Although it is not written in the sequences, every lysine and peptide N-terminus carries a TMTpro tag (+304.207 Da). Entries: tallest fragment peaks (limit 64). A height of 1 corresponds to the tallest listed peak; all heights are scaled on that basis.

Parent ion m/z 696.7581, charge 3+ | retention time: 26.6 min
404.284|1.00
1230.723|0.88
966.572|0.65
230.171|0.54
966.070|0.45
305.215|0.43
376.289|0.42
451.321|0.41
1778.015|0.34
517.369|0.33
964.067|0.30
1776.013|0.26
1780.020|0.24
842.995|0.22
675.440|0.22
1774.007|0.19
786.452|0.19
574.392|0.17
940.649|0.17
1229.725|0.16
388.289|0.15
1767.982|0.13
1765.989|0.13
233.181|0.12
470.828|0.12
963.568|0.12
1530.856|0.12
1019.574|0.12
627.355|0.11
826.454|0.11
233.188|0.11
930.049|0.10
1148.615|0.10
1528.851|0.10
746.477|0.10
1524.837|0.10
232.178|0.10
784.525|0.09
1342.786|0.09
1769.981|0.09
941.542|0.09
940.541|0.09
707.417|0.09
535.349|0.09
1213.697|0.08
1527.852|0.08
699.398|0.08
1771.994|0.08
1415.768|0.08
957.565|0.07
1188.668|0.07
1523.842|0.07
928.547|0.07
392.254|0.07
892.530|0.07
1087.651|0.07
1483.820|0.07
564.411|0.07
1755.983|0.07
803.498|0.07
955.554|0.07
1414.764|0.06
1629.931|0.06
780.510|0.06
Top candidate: VLGTAGSEEGKK
Posterior probability: 99%
Mods: only the fixed ones | Theoretical neutral mass: 2087.2408 Da | Error: +5.6 ppm | Backbone bonds with an ion: 9 of 11 | Order not shown by the fragments: S7-E8, G10-K11
Fragment assignments: 305.22 intact tag | 376.29 a1 | 404.28 b1 | 451.32 y1 | 470.83 y3^2+ | 517.37 b2 | 535.35 y4^2+ | 574.39 b3 | 675.44 b4 | 707.42 y8^2+ | 746.48 b5 | 786.45 y10^2+ | 803.50 b6 | 843.00 y11^2+ | 940.65 y3 | 1019.57 b8 | 1148.62 b9 | 1342.79 y7

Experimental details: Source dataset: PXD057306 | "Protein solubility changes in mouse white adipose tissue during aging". This one is from Mus musculus. The study examines how protein solubility (the insoluble proteome) changes in mouse white adipose tissue with aging. Soluble and insoluble tissue fractions were labeled with 18-plex TMT, pooled into one mix, and analyzed as a series of basic pH reverse phase fractions. The sample: run type: fraction series; material: white adipose tissue; fraction: basic pH reverse phase fraction 34. Proteolysis was carried out with trypsin. Run on Q Exactive HF, fragmented with HCD.